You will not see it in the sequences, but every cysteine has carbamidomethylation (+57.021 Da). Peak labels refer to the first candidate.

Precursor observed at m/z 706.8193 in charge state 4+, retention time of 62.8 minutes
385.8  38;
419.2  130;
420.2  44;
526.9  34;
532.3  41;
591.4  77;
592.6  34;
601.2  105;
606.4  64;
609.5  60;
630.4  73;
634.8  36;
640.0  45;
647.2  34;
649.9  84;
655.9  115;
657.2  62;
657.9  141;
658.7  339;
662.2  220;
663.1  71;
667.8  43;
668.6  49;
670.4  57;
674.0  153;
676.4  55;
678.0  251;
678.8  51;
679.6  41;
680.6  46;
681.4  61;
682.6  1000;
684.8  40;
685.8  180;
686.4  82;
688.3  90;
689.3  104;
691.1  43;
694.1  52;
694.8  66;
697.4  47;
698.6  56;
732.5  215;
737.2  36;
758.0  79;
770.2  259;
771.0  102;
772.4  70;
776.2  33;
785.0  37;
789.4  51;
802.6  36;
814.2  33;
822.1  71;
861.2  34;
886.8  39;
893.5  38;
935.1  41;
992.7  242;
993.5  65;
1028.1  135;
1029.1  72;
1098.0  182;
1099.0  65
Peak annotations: {"419.2": "y(4)", "532.3": "y(5) +L", "758.0": "y(14)++", "886.8": "y(16)++ +EE", "992.7": "b(17)++", "662.2": "b(17)+++", "1028.1": "b(18)++ +A", "685.8": "b(18)+++", "1098.0": "b(20)-H3PO4++", "732.5": "b(20)-H3PO4+++", "601.2": "y(6)-H3PO4 or y(11)++", "655.9": "b(11)++ or y(12)-H2O++", "770.2": "y(7) or b(21)-H3PO4+++", "682.6": "parent-H3PO4++++", "420.2": "y(4) iso1"}
Likeliest peptide: LPVHVYEVDEEADKDEDAAS[Phospho]LGSQK (prob. 0.95)
Formula: C117H183N30O49P
Calculated monoisotopic mass: 2823.2488 Da
Mass error: -0.2 ppm
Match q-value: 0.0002

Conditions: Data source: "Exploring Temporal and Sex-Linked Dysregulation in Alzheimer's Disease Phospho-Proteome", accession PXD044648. Origin (species): Mus musculus. Global hippocampal phosphoproteome profiling of the 5XFAD familial Alzheimer's disease mouse model versus wild-type mice across three ages (three, six and nine months) with equal numbers of males and females. These runs belong to the nine-month time point. Digestion was done with trypsin. Instrument and fragmentation method: LTQ Orbitrap Elite, CID. Fragment tolerance: 0.5 m/z.